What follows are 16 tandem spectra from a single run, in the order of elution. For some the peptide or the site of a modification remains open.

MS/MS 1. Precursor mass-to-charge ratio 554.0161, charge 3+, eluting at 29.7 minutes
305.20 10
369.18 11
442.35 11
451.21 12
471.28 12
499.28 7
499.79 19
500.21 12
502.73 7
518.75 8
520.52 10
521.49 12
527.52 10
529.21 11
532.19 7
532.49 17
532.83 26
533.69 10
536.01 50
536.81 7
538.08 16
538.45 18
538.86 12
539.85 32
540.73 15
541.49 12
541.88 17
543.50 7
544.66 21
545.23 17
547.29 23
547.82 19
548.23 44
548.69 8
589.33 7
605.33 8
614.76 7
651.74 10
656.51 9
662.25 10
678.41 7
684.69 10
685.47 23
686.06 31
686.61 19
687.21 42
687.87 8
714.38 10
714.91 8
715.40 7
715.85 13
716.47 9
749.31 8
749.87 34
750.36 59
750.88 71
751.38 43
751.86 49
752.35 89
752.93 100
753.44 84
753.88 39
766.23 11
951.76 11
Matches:
#1 [+304.2071]-K[+304.2071]FGGPNK[+304.2071], 90%
Precursor error: -1.5 ppm
Assignments:
y1	451.21
b3²⁺	471.28
b4²⁺	499.79
y2-H2O	547.29
b6²⁺	605.33
y3	662.25

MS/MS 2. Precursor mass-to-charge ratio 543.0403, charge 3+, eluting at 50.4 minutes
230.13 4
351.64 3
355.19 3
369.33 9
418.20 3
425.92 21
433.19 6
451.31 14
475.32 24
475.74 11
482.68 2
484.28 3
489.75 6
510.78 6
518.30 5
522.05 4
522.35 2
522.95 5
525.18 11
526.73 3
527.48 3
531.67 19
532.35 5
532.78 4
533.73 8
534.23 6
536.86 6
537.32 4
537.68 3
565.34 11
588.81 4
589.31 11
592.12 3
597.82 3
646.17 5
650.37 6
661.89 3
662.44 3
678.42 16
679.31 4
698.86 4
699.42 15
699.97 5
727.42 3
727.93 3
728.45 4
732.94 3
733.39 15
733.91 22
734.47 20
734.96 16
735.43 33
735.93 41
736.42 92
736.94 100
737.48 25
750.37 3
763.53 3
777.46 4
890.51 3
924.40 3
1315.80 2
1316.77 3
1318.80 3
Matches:
#1 [+304.2071]-K[+304.2071]ILAAAK[+304.2071], 85%
#2 [+304.2071]-K[+304.2071]LLAAAK[+304.2071], 5%
The I/L forms fit the peaks equally well.
Precursor error: -1.4 ppm
Assignments under the best match:
b1²⁺	369.33
b2²⁺	425.92
y1	451.31
y2	522.35
b6²⁺	589.31
y5	777.46
y6	890.51

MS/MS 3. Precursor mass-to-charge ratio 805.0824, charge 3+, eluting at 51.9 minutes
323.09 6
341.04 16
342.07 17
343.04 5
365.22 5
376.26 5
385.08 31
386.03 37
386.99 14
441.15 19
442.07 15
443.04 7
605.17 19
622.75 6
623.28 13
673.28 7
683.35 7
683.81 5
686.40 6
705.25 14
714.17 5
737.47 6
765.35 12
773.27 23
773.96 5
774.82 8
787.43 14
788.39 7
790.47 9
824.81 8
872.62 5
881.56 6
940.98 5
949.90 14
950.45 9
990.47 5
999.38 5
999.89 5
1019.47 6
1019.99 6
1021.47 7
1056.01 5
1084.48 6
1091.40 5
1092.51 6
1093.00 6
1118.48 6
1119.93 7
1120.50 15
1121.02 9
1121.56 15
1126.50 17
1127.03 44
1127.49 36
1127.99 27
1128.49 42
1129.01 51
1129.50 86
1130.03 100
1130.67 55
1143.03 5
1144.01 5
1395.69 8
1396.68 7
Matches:
#1 [+304.2071]-AC[+57.0215]TQPRPNYASNFSVIGAR, 90%
Precursor error: -1.6 ppm
Assignments:
b1	376.26
b4	765.35
b14-H2O²⁺	940.98
b14²⁺	949.90
y9	950.45
y18²⁺	1019.47
y10	1021.47
b16²⁺	1056.01
b17²⁺	1084.48
b18²⁺	1120.50
y13	1395.69
y13 13C	1396.68

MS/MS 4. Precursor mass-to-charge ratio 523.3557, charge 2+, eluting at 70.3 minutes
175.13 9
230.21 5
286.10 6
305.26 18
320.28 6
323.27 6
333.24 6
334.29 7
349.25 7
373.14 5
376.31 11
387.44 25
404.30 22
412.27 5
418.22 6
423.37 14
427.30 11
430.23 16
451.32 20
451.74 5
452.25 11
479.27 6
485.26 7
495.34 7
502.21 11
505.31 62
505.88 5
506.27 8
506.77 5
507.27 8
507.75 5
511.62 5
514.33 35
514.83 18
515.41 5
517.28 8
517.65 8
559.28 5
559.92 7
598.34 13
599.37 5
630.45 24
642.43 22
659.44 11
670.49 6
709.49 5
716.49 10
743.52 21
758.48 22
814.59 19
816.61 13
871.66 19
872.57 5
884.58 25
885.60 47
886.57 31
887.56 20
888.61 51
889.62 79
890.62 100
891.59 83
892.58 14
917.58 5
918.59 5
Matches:
#1 [+304.2071]-VLLLAGR, 85%
Precursor error: -1.1 ppm
Assignments:
y1	175.13
y3-NH3	286.10
a1	376.31
b1	404.30
precursor-H2O²⁺	514.33
b2	517.28
b3	630.45
y6	642.43
b4	743.52
b5	814.59
b6	871.66
b6 13C	872.57

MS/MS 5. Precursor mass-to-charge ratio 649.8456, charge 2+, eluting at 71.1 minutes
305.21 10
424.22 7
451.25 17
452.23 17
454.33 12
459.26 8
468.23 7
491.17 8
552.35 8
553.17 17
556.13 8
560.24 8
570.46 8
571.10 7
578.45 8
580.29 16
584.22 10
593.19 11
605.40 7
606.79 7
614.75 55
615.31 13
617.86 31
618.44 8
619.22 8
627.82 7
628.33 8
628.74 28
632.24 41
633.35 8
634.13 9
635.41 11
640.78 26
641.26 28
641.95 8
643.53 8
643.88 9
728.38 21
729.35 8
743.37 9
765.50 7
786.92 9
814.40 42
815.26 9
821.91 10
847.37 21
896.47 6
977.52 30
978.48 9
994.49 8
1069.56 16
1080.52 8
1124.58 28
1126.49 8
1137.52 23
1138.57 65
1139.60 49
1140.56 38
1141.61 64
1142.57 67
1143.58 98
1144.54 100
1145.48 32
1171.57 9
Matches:
#1 [+304.2071]-FQYAYFR, 90%
Precursor error: -1.0 ppm
Assignments:
y2-NH3	305.21
b1	452.23
y3-NH3	468.23
a2	552.35
y4	556.13
b2	580.29
precursor-H2O²⁺	640.78
b3	743.37
b4	814.40
b4 13C	815.26
y6	847.37
b5	977.52
b5 13C	978.48
b6	1124.58

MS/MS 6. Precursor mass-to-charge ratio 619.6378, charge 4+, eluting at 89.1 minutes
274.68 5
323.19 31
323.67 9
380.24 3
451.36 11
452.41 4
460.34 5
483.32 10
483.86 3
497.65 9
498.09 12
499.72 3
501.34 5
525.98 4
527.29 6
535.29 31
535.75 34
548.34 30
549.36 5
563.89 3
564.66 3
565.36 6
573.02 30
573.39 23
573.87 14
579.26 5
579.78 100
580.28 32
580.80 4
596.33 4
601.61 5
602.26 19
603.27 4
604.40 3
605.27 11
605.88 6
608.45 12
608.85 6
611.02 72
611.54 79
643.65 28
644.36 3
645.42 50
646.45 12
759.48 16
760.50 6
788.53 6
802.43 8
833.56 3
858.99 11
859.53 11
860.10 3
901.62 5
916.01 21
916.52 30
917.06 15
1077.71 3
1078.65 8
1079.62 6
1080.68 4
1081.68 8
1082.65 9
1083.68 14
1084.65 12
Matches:
#1 [+304.2071]-LK[+304.2071]DFHQLLLNPPK[+304.2071], 99%
Precursor error: +1.1 ppm
Assignments:
y2²⁺	274.68
y3²⁺	323.19
y4²⁺	380.24
y1	451.36
y1 13C	452.41
b3²⁺	483.32
b7³⁺	497.65
b8³⁺	535.75
y2	548.34
y2 13C	549.36
b9³⁺	573.02
b10³⁺	611.02
b11³⁺	643.65
y3	645.42
y3 13C	646.45
y4	759.48
y4 13C	760.50
b8²⁺	802.43
b2-NH3	833.56
b9²⁺	858.99
b10²⁺	916.52
y7-NH3	1081.68

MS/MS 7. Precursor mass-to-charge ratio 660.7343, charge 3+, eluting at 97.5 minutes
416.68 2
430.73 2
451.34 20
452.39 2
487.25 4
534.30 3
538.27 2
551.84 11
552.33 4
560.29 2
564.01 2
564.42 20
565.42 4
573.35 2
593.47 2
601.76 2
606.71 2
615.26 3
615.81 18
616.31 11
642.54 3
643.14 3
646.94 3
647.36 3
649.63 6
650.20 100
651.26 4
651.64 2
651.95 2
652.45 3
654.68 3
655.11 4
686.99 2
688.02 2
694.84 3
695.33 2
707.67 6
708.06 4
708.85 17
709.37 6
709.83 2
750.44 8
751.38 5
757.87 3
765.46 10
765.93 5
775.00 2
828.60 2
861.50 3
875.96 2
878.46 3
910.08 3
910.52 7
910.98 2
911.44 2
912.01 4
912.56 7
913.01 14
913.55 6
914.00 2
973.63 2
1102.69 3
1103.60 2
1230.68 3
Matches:
#1 [+304.2071]-RGTAGLLEQWLK[+304.2071], 99%
Precursor error: -0.1 ppm
Assignments:
y1	451.34
y1 13C	452.39
b8²⁺ or y6-H2O²⁺	551.84
y2	564.42
y2 13C	565.42
b9²⁺	615.81
b10²⁺	708.85
y3	750.44
y3 13C	751.38
b11²⁺	765.46
y4-NH3	861.50
y4	878.46
b7	973.63
b8	1102.69
b8 13C	1103.60
b9	1230.68

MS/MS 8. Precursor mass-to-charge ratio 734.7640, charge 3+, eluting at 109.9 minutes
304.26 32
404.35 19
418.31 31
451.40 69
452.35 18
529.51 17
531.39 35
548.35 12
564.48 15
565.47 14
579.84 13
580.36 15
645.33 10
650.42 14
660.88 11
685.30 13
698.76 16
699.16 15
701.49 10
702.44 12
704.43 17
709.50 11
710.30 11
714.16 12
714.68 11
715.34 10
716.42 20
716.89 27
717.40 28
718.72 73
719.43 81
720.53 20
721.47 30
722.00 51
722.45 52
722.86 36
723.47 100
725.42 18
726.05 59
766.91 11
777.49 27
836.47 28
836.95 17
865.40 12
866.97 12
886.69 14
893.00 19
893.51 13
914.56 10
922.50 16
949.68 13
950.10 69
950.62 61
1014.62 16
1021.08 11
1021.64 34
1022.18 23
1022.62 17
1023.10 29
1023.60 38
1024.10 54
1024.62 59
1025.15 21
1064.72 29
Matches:
#1 [+304.2071]-LLPGFTTLGFK[+304.2071]DER, 90%
Precursor error: -0.2 ppm
Assignments:
y2	304.26
b1	418.31
b2	531.39
y12²⁺	836.47
y13²⁺ or b11²⁺	893.00
b12²⁺	950.10
b13²⁺	1014.62

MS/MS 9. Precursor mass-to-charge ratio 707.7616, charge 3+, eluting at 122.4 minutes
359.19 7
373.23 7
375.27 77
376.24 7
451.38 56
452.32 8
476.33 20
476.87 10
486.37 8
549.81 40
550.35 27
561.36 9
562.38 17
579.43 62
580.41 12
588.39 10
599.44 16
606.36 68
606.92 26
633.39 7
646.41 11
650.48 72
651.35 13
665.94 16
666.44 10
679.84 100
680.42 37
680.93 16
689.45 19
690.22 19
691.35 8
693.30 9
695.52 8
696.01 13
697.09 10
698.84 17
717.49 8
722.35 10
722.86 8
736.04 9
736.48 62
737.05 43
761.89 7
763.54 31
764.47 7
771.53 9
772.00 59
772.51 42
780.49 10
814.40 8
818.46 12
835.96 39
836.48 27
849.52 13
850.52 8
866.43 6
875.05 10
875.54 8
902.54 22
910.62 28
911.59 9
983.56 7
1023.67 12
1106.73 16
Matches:
#1 [+304.2071]-GLLPEHFLFLAQK[+304.2071], 90%
Precursor error: -0.6 ppm
Assignments:
y1	451.38
y1 13C	452.32
b6²⁺	476.33
b7²⁺	549.81
y2-NH3	562.38
y2	579.43
y2 13C	580.41
b3	588.39
b8²⁺	606.36
y3-NH3	633.39
y3	650.48
y3 13C	651.35
b9²⁺	679.84
b10²⁺	736.48
y4	763.54
y4 13C	764.47
b11²⁺	772.00
b5	814.40
b12²⁺	835.96
y5	910.62
y5 13C	911.59
y6	1023.67

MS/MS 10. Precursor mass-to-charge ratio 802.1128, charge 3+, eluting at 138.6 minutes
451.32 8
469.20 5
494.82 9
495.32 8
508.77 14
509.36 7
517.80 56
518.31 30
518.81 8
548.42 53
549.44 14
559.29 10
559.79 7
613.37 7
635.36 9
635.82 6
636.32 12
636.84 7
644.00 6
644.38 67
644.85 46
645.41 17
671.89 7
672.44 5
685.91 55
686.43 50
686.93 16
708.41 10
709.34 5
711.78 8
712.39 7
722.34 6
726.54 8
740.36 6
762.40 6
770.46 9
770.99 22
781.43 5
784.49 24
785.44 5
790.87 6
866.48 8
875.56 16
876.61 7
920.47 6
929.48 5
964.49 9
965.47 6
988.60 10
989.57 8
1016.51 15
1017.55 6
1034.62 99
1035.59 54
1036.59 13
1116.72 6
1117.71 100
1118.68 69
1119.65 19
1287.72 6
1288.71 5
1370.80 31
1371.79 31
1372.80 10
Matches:
#1 [+304.2071]-FFYLLEPGVPAGTC[+57.0215]PK[+304.2071], 99%
Precursor error: +0.3 ppm
Assignments:
y1	451.32
b5²⁺	494.82
y7²⁺	517.80
y2	548.42
y2 13C	549.44
y10-H2O²⁺	635.36
b8²⁺	636.32
y10²⁺	644.38
b9²⁺	685.91
y3	708.41
y3 13C	709.34
b3	762.40
y5	866.48
b4	875.56
b4 13C	876.61
b5	988.60
b5 13C	989.57
y7-H2O	1016.51
y7	1034.62
y7 13C	1035.59
b6	1117.71
b6 13C	1118.68
y10	1287.72
y10 13C	1288.71
b9	1370.80
b9 13C	1371.79

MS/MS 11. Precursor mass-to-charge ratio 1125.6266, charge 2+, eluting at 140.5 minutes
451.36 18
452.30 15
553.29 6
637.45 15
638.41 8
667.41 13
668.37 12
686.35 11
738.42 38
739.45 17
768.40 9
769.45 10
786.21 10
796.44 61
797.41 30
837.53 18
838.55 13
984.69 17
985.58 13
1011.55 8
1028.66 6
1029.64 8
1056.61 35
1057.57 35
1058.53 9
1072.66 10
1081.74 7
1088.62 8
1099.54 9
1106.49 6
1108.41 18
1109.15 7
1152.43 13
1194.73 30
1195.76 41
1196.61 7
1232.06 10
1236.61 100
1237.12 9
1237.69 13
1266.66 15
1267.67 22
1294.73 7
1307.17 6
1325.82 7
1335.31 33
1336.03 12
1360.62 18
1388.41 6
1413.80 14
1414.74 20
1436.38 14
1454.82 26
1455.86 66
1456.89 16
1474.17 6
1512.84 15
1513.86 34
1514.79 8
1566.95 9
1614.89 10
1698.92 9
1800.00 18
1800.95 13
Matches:
#1 [+304.2071]-FTNEPYPLFVTWK[+304.2071], 99%
Precursor error: +0.2 ppm
Assignments:
y1	451.36
b1	452.30
b2	553.29
y2	637.45
y2 13C	638.41
b3	667.41
y3	738.42
y3 13C	739.45
a4	768.40
b4	796.44
b4 13C	797.41
y4	837.53
y5	984.69
y5 13C	985.58
a6	1028.66
b6	1056.61
y7	1194.73
b8	1266.66
b9	1413.80
y9	1454.82
b10	1512.84
y10-NH3	1566.95
b12	1800.00
b12 13C	1800.95

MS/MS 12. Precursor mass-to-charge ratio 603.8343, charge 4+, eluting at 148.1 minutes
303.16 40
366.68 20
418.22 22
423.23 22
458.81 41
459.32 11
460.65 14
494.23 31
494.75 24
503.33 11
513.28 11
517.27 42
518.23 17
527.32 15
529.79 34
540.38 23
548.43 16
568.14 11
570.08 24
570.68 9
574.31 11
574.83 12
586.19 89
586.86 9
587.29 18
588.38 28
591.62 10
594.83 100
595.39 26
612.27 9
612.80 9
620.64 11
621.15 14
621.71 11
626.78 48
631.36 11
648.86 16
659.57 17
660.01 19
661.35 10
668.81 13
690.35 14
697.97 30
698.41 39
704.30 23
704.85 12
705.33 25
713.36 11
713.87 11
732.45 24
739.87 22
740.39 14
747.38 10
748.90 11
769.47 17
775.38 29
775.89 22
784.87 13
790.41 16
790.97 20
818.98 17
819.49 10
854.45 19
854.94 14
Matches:
#1 [+304.2071]-GAVEALAAALAHISGATSVDQR, 99%
Precursor error: -0.5 ppm
Assignments:
y2	303.16
y3	418.22
b7²⁺	458.81
y4	517.27
y4 13C	518.23
b9²⁺	529.79
y11²⁺	586.19
b4	661.35
b12²⁺	690.35
y6	705.33
y14²⁺	713.36
b5	732.45
y15²⁺	748.90
b14²⁺	790.41
b15²⁺	818.98
b16²⁺	854.45

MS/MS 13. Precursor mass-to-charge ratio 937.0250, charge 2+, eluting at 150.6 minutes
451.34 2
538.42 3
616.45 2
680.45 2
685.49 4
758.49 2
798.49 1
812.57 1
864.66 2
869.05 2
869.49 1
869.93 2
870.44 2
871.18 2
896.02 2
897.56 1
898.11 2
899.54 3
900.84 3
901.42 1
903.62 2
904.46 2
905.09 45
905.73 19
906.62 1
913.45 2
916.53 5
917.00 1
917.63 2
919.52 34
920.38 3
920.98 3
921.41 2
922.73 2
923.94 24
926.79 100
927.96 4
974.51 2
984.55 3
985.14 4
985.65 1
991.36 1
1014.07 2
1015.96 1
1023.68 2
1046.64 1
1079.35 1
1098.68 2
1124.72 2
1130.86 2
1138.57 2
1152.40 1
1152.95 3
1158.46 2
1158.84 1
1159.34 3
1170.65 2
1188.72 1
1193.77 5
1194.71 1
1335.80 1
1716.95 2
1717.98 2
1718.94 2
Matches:
#1 [+304.2071]-M[+15.9949]LDFFTIFSK[+304.2071], 90%
Precursor error: +0.1 ppm
Assignments:
y2	538.42
y3	685.49
y5	899.54
y7	1193.77
y7 13C	1194.71

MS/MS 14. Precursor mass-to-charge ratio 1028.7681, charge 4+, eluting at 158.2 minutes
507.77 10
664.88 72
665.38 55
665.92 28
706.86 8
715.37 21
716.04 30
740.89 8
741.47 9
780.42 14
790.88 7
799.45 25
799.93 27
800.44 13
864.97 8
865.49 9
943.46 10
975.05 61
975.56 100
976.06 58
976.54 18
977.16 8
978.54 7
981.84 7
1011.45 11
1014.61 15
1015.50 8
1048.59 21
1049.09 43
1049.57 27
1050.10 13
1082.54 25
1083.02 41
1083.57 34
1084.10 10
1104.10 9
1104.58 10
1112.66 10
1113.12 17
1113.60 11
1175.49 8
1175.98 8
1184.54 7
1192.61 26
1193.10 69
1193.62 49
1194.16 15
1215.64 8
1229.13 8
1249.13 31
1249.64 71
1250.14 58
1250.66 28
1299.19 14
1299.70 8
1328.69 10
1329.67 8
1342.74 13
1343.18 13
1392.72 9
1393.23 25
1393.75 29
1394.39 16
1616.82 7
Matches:
#1 [+304.2071]-EM[+15.9949]AQYASNITSVLC[+57.0215]QFPSQQIANILDSHAATLNR, 90%
Precursor error: +0.1 ppm
Assignments:
b9²⁺	664.88
b4	780.42
b5	943.46
y18²⁺	975.05
b6	1014.61
b6 13C	1015.50
y19²⁺	1048.59
b7-H2O	1083.57
y20²⁺	1112.66
y21²⁺ or y11-H2O	1192.61
y11-NH3	1193.62
b8	1215.64
y22²⁺	1249.13
b9	1328.69
b9 13C	1329.67
y25²⁺	1392.72

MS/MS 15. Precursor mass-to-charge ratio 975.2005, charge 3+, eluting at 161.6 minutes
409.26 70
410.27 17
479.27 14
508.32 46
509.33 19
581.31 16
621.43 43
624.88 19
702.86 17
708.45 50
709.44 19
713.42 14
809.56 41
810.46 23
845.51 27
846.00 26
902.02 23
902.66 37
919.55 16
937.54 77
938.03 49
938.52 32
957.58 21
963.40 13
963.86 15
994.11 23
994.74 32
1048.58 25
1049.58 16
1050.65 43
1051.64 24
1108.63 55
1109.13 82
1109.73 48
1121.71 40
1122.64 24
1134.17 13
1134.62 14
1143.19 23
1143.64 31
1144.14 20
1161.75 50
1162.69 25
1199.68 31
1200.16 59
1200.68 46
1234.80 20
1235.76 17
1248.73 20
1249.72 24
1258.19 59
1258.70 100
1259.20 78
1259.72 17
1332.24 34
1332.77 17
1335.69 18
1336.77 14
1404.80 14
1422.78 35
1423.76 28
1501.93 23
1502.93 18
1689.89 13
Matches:
#1 [+304.2071]-GLGQEC[+57.0215]VLSSSPAVLALQTSLVFSR, 99%
Precursor error: -0.4 ppm
Assignments:
y3	409.26
y3 13C	410.27
y4	508.32
y4 13C	509.33
y5	621.43
b9²⁺	624.88
y13²⁺	702.86
y6	708.45
y6 13C	709.44
y7	809.56
y7 13C	810.46
b14²⁺	845.51
b15²⁺	902.02
y8-H2O	919.55
y8	937.54
b17²⁺	994.11
b7	1048.58
b7 13C	1049.58
y9	1050.65
y9 13C	1051.64
b19²⁺	1108.63
y10	1121.71
y10 13C	1122.64
b20-H2O²⁺	1143.19
b8	1161.75
b8 13C	1162.69
b21-H2O²⁺	1199.68
y11	1234.80
y11 13C	1235.76
b9	1248.73
b22²⁺	1258.19
b10	1335.69
b10 13C	1336.77
y13 or b11-H2O	1404.80
b11	1422.78
b11 13C	1423.76
y14	1501.93
y14 13C	1502.93
b14	1689.89

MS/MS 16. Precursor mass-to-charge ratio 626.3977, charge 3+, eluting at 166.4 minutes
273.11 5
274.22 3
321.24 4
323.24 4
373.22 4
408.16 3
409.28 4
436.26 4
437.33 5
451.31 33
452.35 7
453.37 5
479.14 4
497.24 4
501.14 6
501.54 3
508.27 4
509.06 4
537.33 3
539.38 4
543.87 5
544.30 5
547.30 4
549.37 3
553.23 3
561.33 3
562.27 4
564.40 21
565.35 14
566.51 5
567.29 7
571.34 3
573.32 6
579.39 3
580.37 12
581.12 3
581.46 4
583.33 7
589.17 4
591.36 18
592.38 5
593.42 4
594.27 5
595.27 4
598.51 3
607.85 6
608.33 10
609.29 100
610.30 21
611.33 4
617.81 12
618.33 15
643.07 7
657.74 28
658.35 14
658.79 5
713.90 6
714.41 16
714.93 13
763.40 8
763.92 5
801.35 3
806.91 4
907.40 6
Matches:
#1 [+304.2071]-AAMLAPLLEVIK[+304.2071], 70%
Assignments:
y1	451.31
y1 13C	452.35
y2	564.40
b9²⁺	608.33
b10²⁺	657.74
b11²⁺	714.41

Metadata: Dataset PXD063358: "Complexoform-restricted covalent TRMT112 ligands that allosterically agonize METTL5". This one is from Homo sapiens. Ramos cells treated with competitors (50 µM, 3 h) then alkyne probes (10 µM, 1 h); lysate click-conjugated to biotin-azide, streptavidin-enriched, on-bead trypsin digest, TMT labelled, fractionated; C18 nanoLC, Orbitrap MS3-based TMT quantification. Sample details: strain: Ramos; material: cells; extract: streptavidin enrichment of probe-labelled proteins (protein-directed ABPP); method: TMT multiplex, MS3, Orbitrap; multiplexed conditions: DMSO or competitors FWG-1A, FWG-1B, FWG-2A, FWG-2B (50 µM, 3 h) followed by alkyne probes FWG-3A, FWG-3B, FWG-4A, FWG-4B (10 µM, 1 h); fraction: 01. Protein cleavage by trypsin. MS2 fragmentation method: CID. Low-resolution MS/MS; allow 0.5 m/z on fragment masses.